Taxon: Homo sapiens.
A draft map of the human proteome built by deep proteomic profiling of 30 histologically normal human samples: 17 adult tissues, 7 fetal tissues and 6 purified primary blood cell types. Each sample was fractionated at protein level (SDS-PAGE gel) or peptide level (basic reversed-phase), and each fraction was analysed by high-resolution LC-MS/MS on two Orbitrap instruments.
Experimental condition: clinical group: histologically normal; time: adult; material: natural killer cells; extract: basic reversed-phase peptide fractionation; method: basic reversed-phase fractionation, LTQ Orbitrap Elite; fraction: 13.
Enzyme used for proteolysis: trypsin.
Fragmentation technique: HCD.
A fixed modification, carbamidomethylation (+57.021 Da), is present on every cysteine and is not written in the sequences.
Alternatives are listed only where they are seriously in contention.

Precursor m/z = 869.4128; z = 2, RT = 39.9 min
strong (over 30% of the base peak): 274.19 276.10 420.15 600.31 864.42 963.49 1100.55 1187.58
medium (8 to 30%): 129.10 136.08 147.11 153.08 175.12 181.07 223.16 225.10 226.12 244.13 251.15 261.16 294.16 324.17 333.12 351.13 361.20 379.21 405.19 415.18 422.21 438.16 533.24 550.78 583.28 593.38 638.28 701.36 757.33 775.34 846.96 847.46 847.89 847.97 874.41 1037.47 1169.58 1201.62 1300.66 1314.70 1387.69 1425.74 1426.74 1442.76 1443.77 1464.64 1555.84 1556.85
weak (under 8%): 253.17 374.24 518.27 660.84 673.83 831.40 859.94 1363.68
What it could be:
* (+43.01)-GSYSLSHVYTPNDVR [0.99]
Formula: C75H112N22O26
Calculated mass: 1736.8118 Da
Share of listed intensity explained: 59%
Bonds covered: 10 of 14
Protein: Beta-hexosaminidase subunit beta (HEXB, P07686)
Taxon: Homo sapiens
Precursor neutral mass: 1736.811 Da
Assignments: y1 at 175.12, y2 at 274.19, y5 at 600.31, y6 at 701.36, y7 at 864.42, y8 at 963.49, y9 at 1100.55, y9++ at 550.78, y10 at 1187.58, y11 at 1300.66, y12 at 1387.69, b3 at 351.13, b4 at 438.16, b6 at 638.28, b7 at 775.34, b8 at 874.41, b9 at 1037.47, b13 at 1464.64, y5-NH3 at 583.28, y10-H2O at 1169.58, b3-H2O at 333.12, b4-H2O at 420.15, b5-H2O at 533.24, b7-H2O at 757.33, int(SH) at 225.10, int(SHV) at 324.17, Imm-Y at 136.08